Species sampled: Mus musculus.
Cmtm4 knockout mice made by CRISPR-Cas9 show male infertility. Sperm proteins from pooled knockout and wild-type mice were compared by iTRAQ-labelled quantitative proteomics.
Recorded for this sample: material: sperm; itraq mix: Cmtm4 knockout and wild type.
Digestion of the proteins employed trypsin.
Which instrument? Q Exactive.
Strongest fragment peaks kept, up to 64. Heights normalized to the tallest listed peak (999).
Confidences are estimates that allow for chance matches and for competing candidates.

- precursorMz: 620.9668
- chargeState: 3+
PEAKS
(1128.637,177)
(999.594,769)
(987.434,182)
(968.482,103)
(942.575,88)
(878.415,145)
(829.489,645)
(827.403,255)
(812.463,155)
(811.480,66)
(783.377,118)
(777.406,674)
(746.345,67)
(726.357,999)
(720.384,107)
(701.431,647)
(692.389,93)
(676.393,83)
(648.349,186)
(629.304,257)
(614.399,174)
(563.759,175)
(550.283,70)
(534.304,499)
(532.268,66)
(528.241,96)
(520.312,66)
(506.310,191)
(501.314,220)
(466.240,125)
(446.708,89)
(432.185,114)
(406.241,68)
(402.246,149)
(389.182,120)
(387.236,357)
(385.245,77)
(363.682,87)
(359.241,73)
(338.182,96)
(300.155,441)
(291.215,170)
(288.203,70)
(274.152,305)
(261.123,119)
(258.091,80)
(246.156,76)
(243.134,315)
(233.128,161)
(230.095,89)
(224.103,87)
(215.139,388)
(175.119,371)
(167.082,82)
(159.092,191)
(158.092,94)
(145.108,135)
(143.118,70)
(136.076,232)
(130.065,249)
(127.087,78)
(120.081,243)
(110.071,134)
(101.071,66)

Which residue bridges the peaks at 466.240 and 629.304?
A difference of 163.064 is observed; it matches tyrosine (Y), residue mass 163.063.

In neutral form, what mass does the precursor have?
Using (m/z − 1.00728) × 3, the mass is 1859.879 Da.

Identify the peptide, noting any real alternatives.
[iTRAQ4plex]-EIFWGPC[Carbamidomethyl]TPYQYR
Probability: 99%

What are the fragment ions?
y5: 726.357
b5: 777.406
b3: 534.304
y1: 175.119
b2: 387.236
b1: 274.152
y4: 629.304
y6: 827.403
immonium F: 120.081
immonium Y: 136.076
a3: 506.310
immonium W: 159.092
y7: 987.434
PY-28 internal: 233.128
cleaved tag: 145.108
y3: 466.240
PYQ internal: 389.182
PY internal: 261.123
b4: 720.384
y2: 338.182
y1-17: 158.092
a4: 692.389
PC[Carbamidomethyl]-28 internal: 230.095
y5^2: 363.682
PC[Carbamidomethyl] internal: 258.091
a1: 246.156
a2: 359.241
immonium Q: 101.071

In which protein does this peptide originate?
Flavin-containing monooxygenase (Gm4846, B2RWH8), residues 461 to 473.

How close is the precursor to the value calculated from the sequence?
That is an error of -0.1 ppm, since the calculated m/z is 620.9668.